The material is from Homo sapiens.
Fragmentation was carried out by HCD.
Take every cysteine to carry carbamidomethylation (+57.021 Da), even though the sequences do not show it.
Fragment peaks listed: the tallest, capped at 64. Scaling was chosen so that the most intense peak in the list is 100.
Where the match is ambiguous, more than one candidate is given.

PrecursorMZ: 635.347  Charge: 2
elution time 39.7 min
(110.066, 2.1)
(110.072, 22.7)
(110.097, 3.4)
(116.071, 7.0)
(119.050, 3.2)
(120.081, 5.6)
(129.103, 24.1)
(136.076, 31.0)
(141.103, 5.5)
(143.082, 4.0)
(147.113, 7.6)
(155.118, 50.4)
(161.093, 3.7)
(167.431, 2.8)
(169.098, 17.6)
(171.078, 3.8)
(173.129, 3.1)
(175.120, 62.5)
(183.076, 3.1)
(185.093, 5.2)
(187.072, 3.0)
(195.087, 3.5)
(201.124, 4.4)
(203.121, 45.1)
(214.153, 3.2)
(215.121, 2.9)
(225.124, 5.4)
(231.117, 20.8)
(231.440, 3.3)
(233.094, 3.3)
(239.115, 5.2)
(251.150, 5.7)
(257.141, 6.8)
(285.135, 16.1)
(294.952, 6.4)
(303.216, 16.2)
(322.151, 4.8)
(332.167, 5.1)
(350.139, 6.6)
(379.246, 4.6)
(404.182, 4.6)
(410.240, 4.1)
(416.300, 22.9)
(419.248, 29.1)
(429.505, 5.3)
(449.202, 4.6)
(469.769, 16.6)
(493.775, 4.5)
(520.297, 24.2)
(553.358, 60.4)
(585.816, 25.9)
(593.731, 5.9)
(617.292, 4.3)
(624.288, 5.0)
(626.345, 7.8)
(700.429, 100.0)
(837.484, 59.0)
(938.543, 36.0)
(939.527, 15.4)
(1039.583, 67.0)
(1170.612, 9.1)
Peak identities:
175.120,y1
303.216,y2
416.300,y3
553.358,y4
700.429,y5
837.484,y6
419.248,y6²⁺
938.543,y7
469.769,y7²⁺
1039.583,y8
520.297,y8²⁺
1170.612,y9
585.816,y9²⁺
231.117,b2
332.167,b3
203.121,a2
626.345,precursor-H2O²⁺
233.094,int(MT)
239.115,int(TH)
251.150,int(HL)
257.141,int(HF-CO)
285.135,int(HF)
379.246,int(HLK)
110.072,immonium H
120.081,immonium F
Top candidate: VMTTHFHLKR
How sure: 0.99
Chemical formula: C57H92N18O13S
Explained intensity: 71%
Backbone bonds with an ion: 9 of 9